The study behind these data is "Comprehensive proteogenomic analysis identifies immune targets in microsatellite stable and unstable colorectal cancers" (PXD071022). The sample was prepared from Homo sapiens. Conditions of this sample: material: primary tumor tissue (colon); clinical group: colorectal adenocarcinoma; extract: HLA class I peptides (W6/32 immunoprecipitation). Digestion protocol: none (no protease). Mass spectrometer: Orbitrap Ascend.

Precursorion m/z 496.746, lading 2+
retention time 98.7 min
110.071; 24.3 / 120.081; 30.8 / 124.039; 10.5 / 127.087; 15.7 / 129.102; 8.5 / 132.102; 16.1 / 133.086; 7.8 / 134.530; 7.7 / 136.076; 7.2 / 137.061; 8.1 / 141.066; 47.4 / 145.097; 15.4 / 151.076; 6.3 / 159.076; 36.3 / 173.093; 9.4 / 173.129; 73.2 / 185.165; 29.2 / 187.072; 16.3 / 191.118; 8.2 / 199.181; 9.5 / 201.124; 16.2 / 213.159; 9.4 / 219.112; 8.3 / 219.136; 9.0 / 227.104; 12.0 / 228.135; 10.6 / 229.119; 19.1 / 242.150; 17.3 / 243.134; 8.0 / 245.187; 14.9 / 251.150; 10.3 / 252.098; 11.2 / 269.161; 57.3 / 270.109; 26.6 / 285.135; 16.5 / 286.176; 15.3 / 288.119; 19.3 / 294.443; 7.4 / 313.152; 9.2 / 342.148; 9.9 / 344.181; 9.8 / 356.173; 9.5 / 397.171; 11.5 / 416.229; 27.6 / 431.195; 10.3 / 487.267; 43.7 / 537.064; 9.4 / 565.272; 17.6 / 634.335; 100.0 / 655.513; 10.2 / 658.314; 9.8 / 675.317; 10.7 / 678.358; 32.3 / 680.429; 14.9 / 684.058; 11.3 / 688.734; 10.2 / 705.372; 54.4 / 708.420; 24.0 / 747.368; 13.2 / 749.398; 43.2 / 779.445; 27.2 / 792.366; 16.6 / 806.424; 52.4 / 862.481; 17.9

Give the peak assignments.
y1 +L	132.102
y2 +H	269.161
y3 +F	416.229
y4 +A	487.267
y5 +F	634.335
y6 +A	705.372
y7 +T	806.424
b2 +GE	187.072
b3 +T	288.119
b8++	431.195
y2-H2O	251.150
b3-H2O	270.109
a2	159.076
internal-TA-CO	145.097
internal-TA	173.093
internal-AF-CO	191.118
internal-AF	219.112
internal-FH	285.135
internal-AFH	356.173
immonium H	110.071
immonium F	120.081

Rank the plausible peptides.
GETAFAFHL, 99%

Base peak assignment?
The ion y5 gives the peak at m/z 634.335; it corresponds to the last 5 residues (FAFHL), charge 1+.

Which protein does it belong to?
Structure-specific endonuclease subunit SLX1 (SLX1A, Q9BQ83), residues 103 to 111.